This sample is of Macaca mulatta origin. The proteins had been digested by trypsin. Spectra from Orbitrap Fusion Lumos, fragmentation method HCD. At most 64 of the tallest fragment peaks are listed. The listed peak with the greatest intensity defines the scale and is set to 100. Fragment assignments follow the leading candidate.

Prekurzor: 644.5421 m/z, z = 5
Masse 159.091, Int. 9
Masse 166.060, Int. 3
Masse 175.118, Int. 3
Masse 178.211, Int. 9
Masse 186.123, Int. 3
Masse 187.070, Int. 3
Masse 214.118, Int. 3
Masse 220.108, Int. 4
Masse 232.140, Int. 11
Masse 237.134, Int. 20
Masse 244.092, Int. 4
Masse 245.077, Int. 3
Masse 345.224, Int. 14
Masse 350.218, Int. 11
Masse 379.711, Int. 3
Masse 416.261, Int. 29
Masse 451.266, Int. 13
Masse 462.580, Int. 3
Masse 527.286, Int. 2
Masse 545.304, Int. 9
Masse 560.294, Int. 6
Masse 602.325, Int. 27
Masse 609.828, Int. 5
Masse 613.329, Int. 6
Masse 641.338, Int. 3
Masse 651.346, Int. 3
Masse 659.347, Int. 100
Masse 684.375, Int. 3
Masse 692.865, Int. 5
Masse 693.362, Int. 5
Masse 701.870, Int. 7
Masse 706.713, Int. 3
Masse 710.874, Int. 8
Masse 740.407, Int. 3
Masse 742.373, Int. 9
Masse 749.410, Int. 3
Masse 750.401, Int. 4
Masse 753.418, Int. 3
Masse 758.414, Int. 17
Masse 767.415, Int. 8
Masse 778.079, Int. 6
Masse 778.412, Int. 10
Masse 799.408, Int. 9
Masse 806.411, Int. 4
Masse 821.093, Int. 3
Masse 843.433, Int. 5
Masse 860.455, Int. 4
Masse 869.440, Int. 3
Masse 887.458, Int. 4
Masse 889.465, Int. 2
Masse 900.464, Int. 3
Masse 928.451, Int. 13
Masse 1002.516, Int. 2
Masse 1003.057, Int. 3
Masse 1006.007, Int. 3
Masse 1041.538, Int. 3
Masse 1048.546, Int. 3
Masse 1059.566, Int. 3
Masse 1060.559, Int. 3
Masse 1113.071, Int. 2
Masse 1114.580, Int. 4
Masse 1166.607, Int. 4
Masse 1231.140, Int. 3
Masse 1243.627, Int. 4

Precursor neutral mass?
The m/z less the proton mass (1.00728), all multiplied by 5, is 3217.674 Da.

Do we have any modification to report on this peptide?
No.

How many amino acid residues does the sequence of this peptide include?
A total of 30 residues.

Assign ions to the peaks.
175.118 -> y1 +R, 232.140 -> y2 +G, 345.224 -> y3 +L, 416.261 -> y4 +A, 545.304 -> y5 +E, 602.325 -> y6 +G, 659.347 -> y7 +G, 758.414 -> y8 +V, 379.711 -> y8²⁺, 887.458 -> y9 +E, 750.401 -> y15²⁺, 843.433 -> y16²⁺ +W, 237.134 -> b2 +VH, 350.218 -> b3 +L, 451.266 -> b4 +T, 806.411 -> b7 +PEE, 1048.546 -> b9 +KN, 560.294 -> b10²⁺ +A, 609.828 -> b11²⁺ +V, 710.874 -> b13²⁺ +TT, 767.415 -> b14²⁺ +L, 860.455 -> b15²⁺ +W, 1059.566 -> b19²⁺, 706.713 -> b19³⁺, 1166.607 -> b21²⁺ +VD, 778.079 -> b21³⁺, 1231.140 -> b22²⁺ +E, 821.093 -> b22³⁺, 641.338 -> y7-H2O, 740.407 -> y8-H2O, 869.440 -> y9-H2O, 651.346 -> b12-H2O²⁺, 701.870 -> b13-H2O²⁺, 778.412 -> a7, 186.123 -> int. GK, 187.070 -> int. GE, 214.118 -> int. VN, 244.092 -> int. GGE, 245.077 -> int. DE, 159.091 -> Imm-W

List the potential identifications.
VHLTPEEKNAVTTLWGKVNVDEVGGEALGR
Confidence: 0.99

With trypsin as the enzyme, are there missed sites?
2 in total, after K8 and K17.

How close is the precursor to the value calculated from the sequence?
Using the theoretical m/z of 644.5419, one obtains an error of +0.3 ppm.